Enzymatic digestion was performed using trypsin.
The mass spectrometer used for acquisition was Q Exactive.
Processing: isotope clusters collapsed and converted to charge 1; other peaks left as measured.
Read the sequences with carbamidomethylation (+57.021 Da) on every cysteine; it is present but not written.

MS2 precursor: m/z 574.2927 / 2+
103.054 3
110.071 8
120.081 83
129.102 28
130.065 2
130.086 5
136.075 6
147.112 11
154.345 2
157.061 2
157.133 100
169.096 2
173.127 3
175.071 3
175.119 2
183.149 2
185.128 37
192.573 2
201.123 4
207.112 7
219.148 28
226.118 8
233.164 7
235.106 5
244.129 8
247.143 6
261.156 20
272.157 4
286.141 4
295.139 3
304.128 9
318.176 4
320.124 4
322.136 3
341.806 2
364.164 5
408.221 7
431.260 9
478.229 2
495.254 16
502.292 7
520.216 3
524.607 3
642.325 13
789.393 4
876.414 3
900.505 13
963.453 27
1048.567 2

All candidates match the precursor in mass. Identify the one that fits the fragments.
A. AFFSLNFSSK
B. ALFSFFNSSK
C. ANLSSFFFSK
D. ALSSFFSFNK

ALSSFFSFNK, option D. The number of matched b and y ions is 1 for A, 3 for B, 1 for C and 10 for D.

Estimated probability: 0.99
Ion assignments:
a2 157.13
imm(F) 120.08
b2 185.13
y1-H2O 129.10
y8 963.45
y2 261.16
y4 495.25
y5 642.33
y1 147.11
int SSF-H2O 304.13
y2-NH3 244.13
y3 408.22
int SF-CO 207.11
y1-NH3 130.09
int SF 235.11
b3 272.16
y6 789.39
int LS 201.12
y7 876.41
int SSF 322.14
int LS-CO 173.13
int SS 175.07
int SS-H2O 157.06
y4-NH3 478.23